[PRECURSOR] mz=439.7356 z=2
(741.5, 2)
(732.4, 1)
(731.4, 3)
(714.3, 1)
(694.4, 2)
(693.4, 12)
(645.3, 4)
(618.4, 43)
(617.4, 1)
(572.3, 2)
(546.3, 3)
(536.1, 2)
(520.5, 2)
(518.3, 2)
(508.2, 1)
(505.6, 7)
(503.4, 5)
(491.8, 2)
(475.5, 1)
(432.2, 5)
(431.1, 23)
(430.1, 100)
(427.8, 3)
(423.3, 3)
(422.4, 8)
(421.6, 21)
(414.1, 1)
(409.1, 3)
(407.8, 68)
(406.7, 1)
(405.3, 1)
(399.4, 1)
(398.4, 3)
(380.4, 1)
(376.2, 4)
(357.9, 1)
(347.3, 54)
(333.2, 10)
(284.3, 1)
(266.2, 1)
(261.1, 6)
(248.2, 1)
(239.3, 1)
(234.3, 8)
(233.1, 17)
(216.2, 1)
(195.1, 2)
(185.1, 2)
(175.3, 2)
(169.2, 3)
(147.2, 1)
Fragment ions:
333.2	y3
503.4	y5
618.4	y6
731.4	y7
261.1	b2
376.2	b3
546.3	b5
645.3	b6
233.1	a2
Candidate sequences: {"M(ox)IDAVVSK": "99%"}
Calculated mass: 877.4579 Da; Cleavages seen: 5 of 7; Neutral mass: 877.457 Da; Order not fixed by the main ion series: A4-V5, S7-K8

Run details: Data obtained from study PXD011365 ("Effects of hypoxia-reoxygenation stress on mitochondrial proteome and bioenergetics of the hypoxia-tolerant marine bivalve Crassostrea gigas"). The material is from Magallana gigas. Recorded for this sample: material: gill mitochondria. The digesting enzyme was trypsin. Method used for fragmentation: CID. Fragment tolerance: 0.5 m/z.